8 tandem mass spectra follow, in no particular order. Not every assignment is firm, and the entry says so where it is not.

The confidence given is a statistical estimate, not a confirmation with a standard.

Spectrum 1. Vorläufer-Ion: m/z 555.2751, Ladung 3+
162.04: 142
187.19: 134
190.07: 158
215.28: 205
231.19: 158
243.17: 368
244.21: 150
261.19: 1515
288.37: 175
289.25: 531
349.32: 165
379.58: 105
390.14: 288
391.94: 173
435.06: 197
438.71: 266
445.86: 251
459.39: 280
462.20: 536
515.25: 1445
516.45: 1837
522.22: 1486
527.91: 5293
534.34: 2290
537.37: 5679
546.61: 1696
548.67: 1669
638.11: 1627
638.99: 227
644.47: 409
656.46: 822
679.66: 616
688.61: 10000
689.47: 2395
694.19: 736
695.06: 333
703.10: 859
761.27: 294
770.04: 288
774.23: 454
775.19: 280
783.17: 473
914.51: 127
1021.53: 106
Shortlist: unknown
Neutral mass: 1662.803 Da

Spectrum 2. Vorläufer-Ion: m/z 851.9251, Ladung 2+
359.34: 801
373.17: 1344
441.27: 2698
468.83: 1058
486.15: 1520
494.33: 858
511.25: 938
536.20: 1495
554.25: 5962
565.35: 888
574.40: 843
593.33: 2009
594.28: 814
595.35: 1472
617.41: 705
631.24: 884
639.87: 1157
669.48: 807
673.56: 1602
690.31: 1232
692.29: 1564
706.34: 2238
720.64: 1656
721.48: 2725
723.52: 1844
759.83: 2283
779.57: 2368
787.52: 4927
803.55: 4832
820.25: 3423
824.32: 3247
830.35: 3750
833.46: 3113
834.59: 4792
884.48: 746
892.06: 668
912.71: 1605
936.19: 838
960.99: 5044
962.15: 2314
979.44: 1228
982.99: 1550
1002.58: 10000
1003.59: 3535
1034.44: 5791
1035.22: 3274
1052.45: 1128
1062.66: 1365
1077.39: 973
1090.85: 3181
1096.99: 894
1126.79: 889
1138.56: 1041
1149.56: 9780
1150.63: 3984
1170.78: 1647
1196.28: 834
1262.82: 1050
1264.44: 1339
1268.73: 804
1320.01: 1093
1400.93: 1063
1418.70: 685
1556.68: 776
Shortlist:
1. [Delta:H(2)C(2)]-NEGNIFPNPEATFVK - probable
PTMs: an acetaldehyde adduct on the N-terminus | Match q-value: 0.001 | Neutral mass: 1701.836 Da
Fragment matches: y4+ = 494.33 | y5+ = 565.35 | y9+ = 1002.58 | y10+ = 1149.56 | y11+ = 1262.82 | b4+ = 441.27 | b5+ = 554.25 | b10+ = 1138.56 | b14+ = 1556.68 | b5-H2O+ = 536.20 | a8+ = 884.48 | y9+ 13C = 1003.59 | y10+ 13C = 1150.63

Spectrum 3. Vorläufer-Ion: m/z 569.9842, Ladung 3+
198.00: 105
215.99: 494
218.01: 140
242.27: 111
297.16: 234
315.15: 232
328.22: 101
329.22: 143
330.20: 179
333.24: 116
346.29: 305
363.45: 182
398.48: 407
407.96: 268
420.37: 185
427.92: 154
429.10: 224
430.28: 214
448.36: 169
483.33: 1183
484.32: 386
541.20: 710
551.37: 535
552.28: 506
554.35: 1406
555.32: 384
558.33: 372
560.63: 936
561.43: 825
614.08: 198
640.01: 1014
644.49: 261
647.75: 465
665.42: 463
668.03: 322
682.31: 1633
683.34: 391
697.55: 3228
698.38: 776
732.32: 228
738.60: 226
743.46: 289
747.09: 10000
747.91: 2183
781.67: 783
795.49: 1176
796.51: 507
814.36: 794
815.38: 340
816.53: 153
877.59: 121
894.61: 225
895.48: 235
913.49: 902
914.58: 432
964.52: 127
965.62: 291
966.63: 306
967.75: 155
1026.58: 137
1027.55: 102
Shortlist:
1. SKVDE[Methyl]AVAVLQAHQAK - probable
PTMs: methylation on E5 | Molecular formula: C74H126N22O24 | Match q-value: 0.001 | Neutral mass: 1706.931 Da
Fragment matches: y3+ = 346.29 | y5+ = 554.35 | y6+ = 682.31 | y7+ = 795.49 | y8+ = 894.61 | y9+ = 965.62 | y12++ = 640.01 | y13++ = 697.55 | y14++ = 747.09 | b3+ = 315.15 | b6+ = 644.49 | b7+ = 743.46 | b8+ = 814.36 | b8++ = 407.96 | b9+ = 913.49 | b10+ = 1026.58 | b15++ = 781.67 | y6-NH3+ = 665.42 | b3-H2O+ = 297.16 | b9-H2O+ = 895.48 | y4+ or y9++ = 483.33 | y6+ 13C = 683.34 | b8+ 13C = 815.38 | b9+ 13C = 914.58 | b10+ 13C = 1027.55

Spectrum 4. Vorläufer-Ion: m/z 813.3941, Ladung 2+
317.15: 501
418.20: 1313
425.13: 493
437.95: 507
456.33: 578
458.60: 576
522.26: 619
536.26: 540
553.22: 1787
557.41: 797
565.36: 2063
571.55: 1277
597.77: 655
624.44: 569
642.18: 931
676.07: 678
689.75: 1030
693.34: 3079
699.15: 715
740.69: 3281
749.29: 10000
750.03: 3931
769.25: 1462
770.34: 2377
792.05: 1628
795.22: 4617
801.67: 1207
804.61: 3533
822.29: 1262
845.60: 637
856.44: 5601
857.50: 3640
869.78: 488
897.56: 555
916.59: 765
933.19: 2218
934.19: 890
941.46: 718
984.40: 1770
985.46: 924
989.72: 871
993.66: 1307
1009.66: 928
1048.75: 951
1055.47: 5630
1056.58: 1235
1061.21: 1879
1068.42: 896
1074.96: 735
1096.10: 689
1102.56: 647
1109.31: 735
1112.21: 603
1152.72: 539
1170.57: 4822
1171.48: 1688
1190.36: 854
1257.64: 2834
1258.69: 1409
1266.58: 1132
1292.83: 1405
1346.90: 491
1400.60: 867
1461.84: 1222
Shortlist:
1. AGPE[Methyl]SDAQYQFTGIK - probable
PTMs: methylation on E4 | Molecular formula: C72H108N18O25 | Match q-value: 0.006 | Neutral mass: 1624.774 Da
Fragment matches: y3+ = 317.15 | y4+ = 418.20 | y5+ = 565.36 | y6+ = 693.34 | y7+ = 856.44 | y8+ = 984.40 | y9+ = 1055.47 | y10+ = 1170.57 | y11+ = 1257.64 | y12+ = 1400.60 | y13++ = 749.29 | b5+ = 456.33 | b7+ = 642.18 | b8+ = 770.34 | b9+ = 933.19 | b10+ = 1061.21 | y10-H2O+ = 1152.72 | b6-H2O+ = 553.22 | b11-H2O+ = 1190.36 | precursor-H2O++ = 804.61 | y7+ 13C = 857.50 | b9+ 13C = 934.19 | y8+ 13C = 985.46 | y9+ 13C = 1056.58 | y10+ 13C = 1171.48 | y11+ 13C = 1258.69

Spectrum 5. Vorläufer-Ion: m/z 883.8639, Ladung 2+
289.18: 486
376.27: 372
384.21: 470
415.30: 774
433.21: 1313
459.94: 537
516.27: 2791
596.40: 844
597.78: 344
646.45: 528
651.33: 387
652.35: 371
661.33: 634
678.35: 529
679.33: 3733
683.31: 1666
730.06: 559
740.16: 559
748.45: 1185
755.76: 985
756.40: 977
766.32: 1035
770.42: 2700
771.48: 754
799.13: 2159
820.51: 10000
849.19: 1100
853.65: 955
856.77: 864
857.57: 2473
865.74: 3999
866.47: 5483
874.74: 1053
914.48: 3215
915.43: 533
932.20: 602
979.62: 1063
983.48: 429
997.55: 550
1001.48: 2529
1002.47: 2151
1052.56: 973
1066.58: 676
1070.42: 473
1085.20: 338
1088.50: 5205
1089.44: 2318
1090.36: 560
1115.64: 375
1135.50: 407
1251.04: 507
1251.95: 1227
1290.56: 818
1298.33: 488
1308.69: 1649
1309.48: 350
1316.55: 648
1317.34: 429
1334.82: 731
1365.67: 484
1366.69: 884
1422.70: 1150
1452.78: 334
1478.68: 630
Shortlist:
1. [Delta:H(2)C(2)]-GSSSGGGYSSGSSSYGSGGR - probable
PTMs: an acetaldehyde adduct on the N-terminus | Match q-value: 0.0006 | Neutral mass: 1765.713 Da
Fragment matches: y3+ = 289.18 | y4+ = 376.27 | y5+ = 433.21 | y6+ = 596.40 | y8+ = 770.42 | y9+ = 857.57 | y10+ = 914.48 | y11+ = 1001.48 | y12+ = 1088.50 | y14+ = 1308.69 | y15+ = 1365.67 | y16+ = 1422.70 | y18++ = 799.13 | b7+ = 516.27 | b8+ = 679.33 | b9+ = 766.32 | b12+ = 997.55 | b17+ = 1478.68 | y5-H2O+ = 415.30 | y11-H2O+ = 983.48 | y12-H2O+ = 1070.42 | y14-H2O+ = 1290.56 | b5-H2O+ = 384.21 | b8-H2O+ = 661.33 | b9-H2O+ = 748.45 | b13-H2O+ = 1066.58 | b15-H2O+ = 1316.55 | a8+ = 651.33 | y7+ or y15++ = 683.31 | precursor-H2O++ = 874.74 | y8+ 13C = 771.48 | y10+ 13C = 915.43 | y12+ 13C = 1089.44

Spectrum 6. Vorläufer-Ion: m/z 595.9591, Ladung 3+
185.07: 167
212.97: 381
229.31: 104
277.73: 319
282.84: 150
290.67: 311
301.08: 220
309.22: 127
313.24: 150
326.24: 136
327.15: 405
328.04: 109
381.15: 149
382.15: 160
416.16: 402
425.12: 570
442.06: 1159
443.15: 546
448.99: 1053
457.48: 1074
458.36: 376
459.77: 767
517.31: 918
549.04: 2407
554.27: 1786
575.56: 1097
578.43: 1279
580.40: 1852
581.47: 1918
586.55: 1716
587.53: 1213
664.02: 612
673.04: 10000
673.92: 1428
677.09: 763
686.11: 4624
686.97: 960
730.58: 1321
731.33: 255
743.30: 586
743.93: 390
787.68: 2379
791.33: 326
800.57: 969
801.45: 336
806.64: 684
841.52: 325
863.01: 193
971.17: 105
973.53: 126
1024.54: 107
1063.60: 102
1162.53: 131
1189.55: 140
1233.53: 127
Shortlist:
1. [Delta:H(2)C(2)]-DANDPVDDRHAPPGKR - likely
Neutral mass: 1784.855 Da
Fragment matches: y4+ = 457.48 | y5+ = 554.27 | y5++ = 277.73 | y8++ = 459.77 | y9++ = 517.31 | y12++ = 673.04 | y12+++ = 448.99 | y13++ = 730.58 | y14++ = 787.68 | y15+++ = 549.04 | b2+ = 212.97 | b3+ = 327.15 | b4+ = 442.06 | b10++ = 581.47 | b15++ = 806.64 | y12-H2O++ = 664.02 | b4-NH3+ = 425.12 | y4+ 13C = 458.36

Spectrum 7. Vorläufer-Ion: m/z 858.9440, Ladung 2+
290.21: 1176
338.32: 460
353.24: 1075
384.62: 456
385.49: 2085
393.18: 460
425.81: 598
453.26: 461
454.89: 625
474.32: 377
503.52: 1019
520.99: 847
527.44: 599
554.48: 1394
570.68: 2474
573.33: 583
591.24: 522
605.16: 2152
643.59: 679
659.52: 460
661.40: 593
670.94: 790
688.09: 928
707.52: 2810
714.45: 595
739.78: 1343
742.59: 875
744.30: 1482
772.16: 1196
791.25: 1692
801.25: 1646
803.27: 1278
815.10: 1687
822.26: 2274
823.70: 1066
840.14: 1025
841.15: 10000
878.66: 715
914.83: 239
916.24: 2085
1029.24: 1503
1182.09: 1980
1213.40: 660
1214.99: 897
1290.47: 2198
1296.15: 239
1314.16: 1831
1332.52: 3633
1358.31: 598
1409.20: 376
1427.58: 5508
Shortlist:
1. [Delta:H(2)C(2)]-DGENYVVLLDSTLPR - possible
Neutral mass: 1715.873 Da
Fragment matches: y5+ = 573.33 | y6+ = 688.09 | y7+ = 801.25 | b5+ = 605.16 | b7+ = 803.27 | b8+ = 916.24 | b9+ = 1029.24 | b12+ = 1332.52 | b11-H2O+ = 1213.40 | b13-H2O+ = 1427.58

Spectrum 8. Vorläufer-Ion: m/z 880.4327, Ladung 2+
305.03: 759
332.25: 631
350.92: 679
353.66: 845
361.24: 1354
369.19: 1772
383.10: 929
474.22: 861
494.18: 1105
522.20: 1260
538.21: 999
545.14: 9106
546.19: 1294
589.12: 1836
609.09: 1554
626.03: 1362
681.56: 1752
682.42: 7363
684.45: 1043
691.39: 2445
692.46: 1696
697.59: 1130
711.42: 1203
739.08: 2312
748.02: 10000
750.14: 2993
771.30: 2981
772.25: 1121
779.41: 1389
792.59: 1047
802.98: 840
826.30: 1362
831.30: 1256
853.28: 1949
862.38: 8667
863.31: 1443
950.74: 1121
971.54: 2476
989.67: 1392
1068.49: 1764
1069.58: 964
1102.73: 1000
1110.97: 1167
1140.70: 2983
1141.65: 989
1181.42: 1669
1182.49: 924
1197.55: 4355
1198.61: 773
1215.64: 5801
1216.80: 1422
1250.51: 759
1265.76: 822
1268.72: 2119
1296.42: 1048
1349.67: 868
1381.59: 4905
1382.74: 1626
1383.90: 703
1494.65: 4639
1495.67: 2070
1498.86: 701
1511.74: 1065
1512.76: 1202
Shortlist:
1. GADPGM[Oxidation]PEPTVLSLLW[Trp->Kynurenin]G - unlikely
2. GADP[Oxidation]GMPEPTVLSLLW[Trp->Kynurenin]G - unlikely
Neutral mass: 1758.851 Da
Fragment matches under the best match: y9+ = 989.67 | y11+ = 1215.64 | b6+ = 545.14 | b8+ = 771.30 | b11+ = 1068.49 | b12+ = 1181.42 | b13+ = 1268.72 | b14+ = 1381.59 | b15+ = 1494.65 | y3-H2O+ = 361.24 | y4-H2O+ = 474.22 | y9-H2O+ = 971.54 | y14-H2O+ = 1498.86 | b13-H2O+ = 1250.51 | b6+ 13C = 546.19 | b8+ 13C = 772.25 | b11+ 13C = 1069.58 | b12+ 13C = 1182.49 | y11+ 13C = 1216.80 | b14+ 13C = 1382.74 | b15+ 13C = 1495.67

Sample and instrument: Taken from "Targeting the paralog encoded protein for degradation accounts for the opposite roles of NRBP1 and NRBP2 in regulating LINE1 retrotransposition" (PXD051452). Species sampled: Homo sapiens. The protease used was trypsin. Fragment tolerance: 0.5 m/z.